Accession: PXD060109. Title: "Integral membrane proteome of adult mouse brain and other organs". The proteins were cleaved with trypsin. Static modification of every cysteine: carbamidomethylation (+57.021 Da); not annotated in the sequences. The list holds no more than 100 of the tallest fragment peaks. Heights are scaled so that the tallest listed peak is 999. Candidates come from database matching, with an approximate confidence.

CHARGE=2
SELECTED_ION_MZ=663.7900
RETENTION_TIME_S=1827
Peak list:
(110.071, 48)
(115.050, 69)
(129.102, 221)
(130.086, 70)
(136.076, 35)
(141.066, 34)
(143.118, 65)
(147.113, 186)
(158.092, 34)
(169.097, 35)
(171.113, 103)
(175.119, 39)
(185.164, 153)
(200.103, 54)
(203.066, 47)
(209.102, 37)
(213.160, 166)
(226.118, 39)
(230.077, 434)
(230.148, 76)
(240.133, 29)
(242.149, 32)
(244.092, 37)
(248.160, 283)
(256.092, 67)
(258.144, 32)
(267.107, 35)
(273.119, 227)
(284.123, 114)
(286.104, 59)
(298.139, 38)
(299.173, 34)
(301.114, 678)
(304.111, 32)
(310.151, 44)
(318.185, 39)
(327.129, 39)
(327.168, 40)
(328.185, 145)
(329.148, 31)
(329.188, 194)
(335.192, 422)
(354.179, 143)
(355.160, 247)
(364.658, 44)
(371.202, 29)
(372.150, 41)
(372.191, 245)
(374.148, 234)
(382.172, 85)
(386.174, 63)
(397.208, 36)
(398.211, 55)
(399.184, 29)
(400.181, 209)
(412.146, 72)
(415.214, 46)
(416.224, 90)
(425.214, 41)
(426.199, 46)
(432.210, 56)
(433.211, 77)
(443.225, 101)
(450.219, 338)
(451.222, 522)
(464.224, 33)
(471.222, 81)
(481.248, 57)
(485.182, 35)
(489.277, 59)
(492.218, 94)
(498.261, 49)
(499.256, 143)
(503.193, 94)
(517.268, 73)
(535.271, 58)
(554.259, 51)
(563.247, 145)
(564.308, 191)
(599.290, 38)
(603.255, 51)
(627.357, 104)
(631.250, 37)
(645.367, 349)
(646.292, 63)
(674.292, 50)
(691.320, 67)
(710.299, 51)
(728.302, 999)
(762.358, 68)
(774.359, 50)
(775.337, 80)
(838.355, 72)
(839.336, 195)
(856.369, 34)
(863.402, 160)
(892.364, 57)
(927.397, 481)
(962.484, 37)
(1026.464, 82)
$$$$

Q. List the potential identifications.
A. GGDAVAQPQEHAM(ox) (near certain)

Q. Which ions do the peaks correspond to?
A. y3 (374.148), y4 (503.193), y5 (631.250), y6 (728.302), y6(2+) (364.658), y7 (856.369), y8 (927.397), y9 (1026.464), b2 (115.050), b3 (230.077), b4 (301.114), b5 (400.181), b6 (471.222), y3-CH4SO (310.151), y4-H2O (485.182), y6-H2O (710.299), y7-H2O (838.355), y7-NH3 (839.336), y8-CH4SO (863.402), b5-H2O (382.172), a4 (273.119), a6 (443.225), AVA internal (242.149), GDA internal (244.092), VAQ internal (299.173), QPQ internal (354.179), PQE internal (355.160), AQPQ internal (425.214), PQEH internal (492.218), immonium H (110.071)

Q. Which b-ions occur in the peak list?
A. b2, b3, b4, b5 and b6.